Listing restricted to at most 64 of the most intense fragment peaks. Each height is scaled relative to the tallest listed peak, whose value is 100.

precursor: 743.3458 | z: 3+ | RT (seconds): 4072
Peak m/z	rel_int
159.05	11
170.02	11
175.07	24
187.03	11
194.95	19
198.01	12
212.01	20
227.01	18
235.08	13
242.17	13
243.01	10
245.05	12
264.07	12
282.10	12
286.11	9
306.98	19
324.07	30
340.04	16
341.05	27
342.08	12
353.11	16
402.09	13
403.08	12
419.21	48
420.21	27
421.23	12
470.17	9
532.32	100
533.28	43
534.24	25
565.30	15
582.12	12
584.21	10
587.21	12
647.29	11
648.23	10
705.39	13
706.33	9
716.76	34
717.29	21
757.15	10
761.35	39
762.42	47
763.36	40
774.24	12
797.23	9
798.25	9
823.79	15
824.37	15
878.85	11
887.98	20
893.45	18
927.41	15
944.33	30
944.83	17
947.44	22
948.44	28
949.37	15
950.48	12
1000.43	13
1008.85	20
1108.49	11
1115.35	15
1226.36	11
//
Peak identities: 175.07 -> y1+ +R | 419.21 -> y3+ +PF | 532.32 -> y4+ +I | 647.29 -> y5+ +D | 761.35 -> y7+ +GG | 947.44 -> y9+ +GE | 774.24 -> y15++ | 823.79 -> y16++ +V | 887.98 -> y17++ +Q | 944.33 -> y18++ +L | 1008.85 -> y19++ +E | 212.01 -> b2+ +NP | 341.05 -> b3+ +E | 324.07 -> b3-NH3+ or y5++ | 533.28 -> y4+ iso1
Interpretation: NPELQVDFGTGTGEGGDIPFR, carrying a sodium ion in place of a proton (+21.982 Da) at an undetermined site (strong, 90%)
Measured neutral mass: 2227.016 Da

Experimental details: The enzyme used for digestion was trypsin. Ion dissociation was performed by HCD. Expect fragment mass errors of up to 0.5 m/z.